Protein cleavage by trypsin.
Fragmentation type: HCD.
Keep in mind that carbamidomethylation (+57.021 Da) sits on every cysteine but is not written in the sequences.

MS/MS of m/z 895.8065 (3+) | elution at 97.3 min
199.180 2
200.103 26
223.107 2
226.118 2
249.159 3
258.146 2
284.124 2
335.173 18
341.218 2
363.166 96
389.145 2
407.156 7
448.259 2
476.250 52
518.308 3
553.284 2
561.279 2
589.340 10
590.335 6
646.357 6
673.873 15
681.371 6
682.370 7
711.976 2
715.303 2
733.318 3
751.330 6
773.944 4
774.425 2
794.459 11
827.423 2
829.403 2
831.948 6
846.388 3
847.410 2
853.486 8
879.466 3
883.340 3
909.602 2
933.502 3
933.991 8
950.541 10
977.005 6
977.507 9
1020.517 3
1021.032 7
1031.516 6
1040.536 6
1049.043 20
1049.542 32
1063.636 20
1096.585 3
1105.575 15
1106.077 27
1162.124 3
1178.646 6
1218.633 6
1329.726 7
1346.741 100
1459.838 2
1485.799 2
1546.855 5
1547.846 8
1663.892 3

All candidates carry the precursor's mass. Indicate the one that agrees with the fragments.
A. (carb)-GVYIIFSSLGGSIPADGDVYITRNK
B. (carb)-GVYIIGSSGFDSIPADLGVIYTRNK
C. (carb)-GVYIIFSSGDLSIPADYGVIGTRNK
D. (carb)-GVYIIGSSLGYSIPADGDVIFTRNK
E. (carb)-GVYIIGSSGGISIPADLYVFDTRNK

Option B.

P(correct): 0.99
Identified fragments:
y12	1346.741
b3	363.166
b4	476.250
y20++ M+1	1049.542
y21++ M+1	1106.077
b2	200.103
y20++	1049.043
y9	1063.636
a3	335.173
y21++	1105.575
y12++	673.873
y6	794.459
b5	589.340
y8	950.541
y18++ M+1	977.507
y14 M+1	1547.846
int SGFD	407.156
y12-NH3	1329.726
y5	681.371
y18++	977.005
b6	646.357
y20-NH3++	1040.536
y10	1178.646
y14	1546.855
y14++	773.944
y21-H2O++	1096.585
y17++	933.502
y22++	1162.124
y4	518.308
y19++	1020.517
y13	1459.838
a4	448.259
int IGS	258.146
int PAD	284.124